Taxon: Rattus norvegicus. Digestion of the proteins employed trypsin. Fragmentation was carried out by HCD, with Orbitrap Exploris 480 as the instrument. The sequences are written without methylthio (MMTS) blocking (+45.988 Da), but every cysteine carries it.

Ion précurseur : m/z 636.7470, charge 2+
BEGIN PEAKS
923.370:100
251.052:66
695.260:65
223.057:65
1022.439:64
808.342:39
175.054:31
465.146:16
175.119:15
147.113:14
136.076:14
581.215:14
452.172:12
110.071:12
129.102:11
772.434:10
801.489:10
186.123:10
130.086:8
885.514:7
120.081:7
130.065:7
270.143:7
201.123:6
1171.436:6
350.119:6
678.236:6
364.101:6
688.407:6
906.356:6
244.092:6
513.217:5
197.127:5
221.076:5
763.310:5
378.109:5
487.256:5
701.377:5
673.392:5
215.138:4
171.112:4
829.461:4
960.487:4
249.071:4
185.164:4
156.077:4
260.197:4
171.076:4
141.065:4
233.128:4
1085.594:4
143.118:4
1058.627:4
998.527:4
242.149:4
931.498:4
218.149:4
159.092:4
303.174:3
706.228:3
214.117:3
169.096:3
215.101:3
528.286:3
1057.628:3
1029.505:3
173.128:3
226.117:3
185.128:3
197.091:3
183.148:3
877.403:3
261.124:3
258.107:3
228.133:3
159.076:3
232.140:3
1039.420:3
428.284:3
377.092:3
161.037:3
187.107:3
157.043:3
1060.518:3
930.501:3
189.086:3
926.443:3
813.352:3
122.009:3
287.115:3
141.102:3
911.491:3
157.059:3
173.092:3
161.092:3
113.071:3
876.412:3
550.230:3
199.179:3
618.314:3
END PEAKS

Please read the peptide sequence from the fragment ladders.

Precursor neutral mass is 1271.479 Da (m/z 636.7470, charge state 2+).

y series read C-terminus first; origin at water plus a proton (19.018):
y1 175.119: +156.101 = R
y2 303.174: +128.055 = Q
y3 452.172: +148.998 = C(+45.99)
y4 581.215: +129.043 = E
y5 695.260: +114.045 = N
y6 808.342: +113.082 = L/I
y7 923.370: +115.028 = D
y8 1022.439: +99.069 = V
y9 1171.436: +148.997 = C(+45.99)
Going from the last y ion to the whole peptide (MH+): 101.05 = T

b ions in order from the N-terminus, measured from a proton (1.007):
b2 251.052: +250.045 = possibly C(+45.99) + T (order not shown)
b3 350.119: +99.067 = V
b4 465.146: +115.027 = D

Peptide matched to the spectrum: TCVDINECQR, computed mass 1271.477 Da. The masses do not tell L from I, so that choice is not read from the ladders.

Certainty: 0.99
Fragment annotation: y1+ = 175.119 | int(VD-CO) = 187.107 | int(VD) = 215.101 | int(CV-CO) = 221.076 | a2+ = 223.057 | int(IN) = 228.133 | int(NE) = 244.092 | int(CV) = 249.071 | b2+ = 251.052 | y2+ = 303.174 | b3+ = 350.119 | int(CVD) = 364.101 | y3+ = 452.172 | b4+ = 465.146 | y4+ = 581.215 | y5-NH3+ = 678.236 | y5+ = 695.260 | y6+ = 808.342 | y7+ = 923.370 | y8+ = 1022.439 | y9+ = 1171.436